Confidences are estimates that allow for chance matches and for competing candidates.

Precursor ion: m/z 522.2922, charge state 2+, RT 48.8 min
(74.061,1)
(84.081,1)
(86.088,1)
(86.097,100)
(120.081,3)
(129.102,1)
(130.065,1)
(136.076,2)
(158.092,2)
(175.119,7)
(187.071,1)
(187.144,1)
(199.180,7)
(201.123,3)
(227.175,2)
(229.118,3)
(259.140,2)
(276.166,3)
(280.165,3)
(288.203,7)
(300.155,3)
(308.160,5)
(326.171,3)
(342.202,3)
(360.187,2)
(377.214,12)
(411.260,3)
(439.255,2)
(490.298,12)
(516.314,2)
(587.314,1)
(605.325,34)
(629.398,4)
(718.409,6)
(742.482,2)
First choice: (pyro)-QTLIDITTR - confident, 99%
Elemental formula: C45H78N12O16
Theoretical neutral mass: 1042.5659 Da
Bonds covered: 6 of 8
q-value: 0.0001
Source protein: UDP-N-acetylglucosamine 2-epimerase (non-hydrolyzing) (Cthe_2601, A3DIM2)
Protein positions: 68-76
Measured neutral mass: 1042.570 Da
Residues the ladder does not order: Q1-L3
Marked peaks: 175.119 = y1 | 276.166 = y2 | 377.214 = y3 | 490.298 = y4 | 605.325 = y5 | 718.409 = y6 | 326.171 = b3 | 439.255 = b4 | 158.092 = y1-NH3 | 259.140 = y2-NH3 | 360.187 = y3-NH3 | 587.314 = y5-H2O | 308.160 = b3-H2O | 411.260 = a4 | 199.180 = internal LI-CO | 201.123 = internal ID-CO | 227.175 = internal LI | 229.118 = internal ID | 342.202 = internal LID | 74.061 = imm T | 86.097 = imm L/I

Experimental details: Sample conditions: organism: SEM1b microbial consortium (Ruminiclostridium thermocellum, Coprothermobacter proteolyticus, Methanothermobacter thermautotrophicus and others); material: cells from culture; medium: spruce cellulose medium; time: 23 h. Digestion enzyme: trypsin. The instrument in this experiment was Q Exactive; ions were fragmented by HCD.